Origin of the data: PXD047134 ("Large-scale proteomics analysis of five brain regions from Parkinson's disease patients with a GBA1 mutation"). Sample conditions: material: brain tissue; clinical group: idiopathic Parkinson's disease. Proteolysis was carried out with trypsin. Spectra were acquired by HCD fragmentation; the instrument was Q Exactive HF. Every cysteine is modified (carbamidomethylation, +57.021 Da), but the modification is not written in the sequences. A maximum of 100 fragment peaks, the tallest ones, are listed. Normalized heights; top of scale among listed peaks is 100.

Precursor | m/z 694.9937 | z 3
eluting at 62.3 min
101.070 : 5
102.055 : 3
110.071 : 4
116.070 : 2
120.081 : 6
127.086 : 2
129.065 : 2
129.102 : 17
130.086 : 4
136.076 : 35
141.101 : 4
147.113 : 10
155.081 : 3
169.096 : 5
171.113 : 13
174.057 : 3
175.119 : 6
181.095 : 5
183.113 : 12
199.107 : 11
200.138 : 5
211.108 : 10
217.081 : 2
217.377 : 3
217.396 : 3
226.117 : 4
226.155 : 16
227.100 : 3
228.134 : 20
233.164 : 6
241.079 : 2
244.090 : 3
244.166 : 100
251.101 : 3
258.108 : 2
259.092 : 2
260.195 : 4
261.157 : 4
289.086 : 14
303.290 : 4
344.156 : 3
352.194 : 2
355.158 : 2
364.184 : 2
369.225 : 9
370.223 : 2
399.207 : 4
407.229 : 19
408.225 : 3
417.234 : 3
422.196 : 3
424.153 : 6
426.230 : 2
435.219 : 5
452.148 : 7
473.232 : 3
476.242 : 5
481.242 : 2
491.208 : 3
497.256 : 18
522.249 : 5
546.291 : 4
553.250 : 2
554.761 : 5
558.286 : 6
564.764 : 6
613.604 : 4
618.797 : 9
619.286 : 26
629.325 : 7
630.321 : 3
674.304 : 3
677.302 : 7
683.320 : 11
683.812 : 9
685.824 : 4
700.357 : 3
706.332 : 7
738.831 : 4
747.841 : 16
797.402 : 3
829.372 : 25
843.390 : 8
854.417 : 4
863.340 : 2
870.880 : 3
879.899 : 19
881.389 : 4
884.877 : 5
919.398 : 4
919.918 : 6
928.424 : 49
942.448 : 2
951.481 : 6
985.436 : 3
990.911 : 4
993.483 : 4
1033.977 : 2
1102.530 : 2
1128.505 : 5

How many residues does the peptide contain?
18 residues long.

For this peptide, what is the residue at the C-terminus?
That is arginine (R).

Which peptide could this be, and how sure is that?
LNPTYEEQDCGPPGRPPR, confident, 99%

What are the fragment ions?
* 101.070 = Q immonium
* 102.055 = E immonium
* 136.076 = Y immonium
* 175.119 = y(1)
* 200.138 = a(2)
* 211.108 = b(2)-NH3
* 228.134 = b(2)
* 352.194 = y(3)-NH3
* 369.225 = y(3)
* 408.225 = b(4)-H2O
* 417.234 = y(8)++
* 426.230 = b(4)
* 497.256 = y(9)++
* 554.761 = y(10)++
* 618.797 = y(11)++
* 619.286 = y(16)+++
* 674.304 = y(12)-H2O++
* 683.320 = y(12)++
* 738.831 = y(13)-H2O++
* 747.841 = y(13)++
* 829.372 = y(14)++
* 870.880 = y(15)-H2O++
* 879.899 = y(15)++
* 919.918 = y(16)-NH3++
* 928.424 = y(16)++
* 985.436 = y(17)++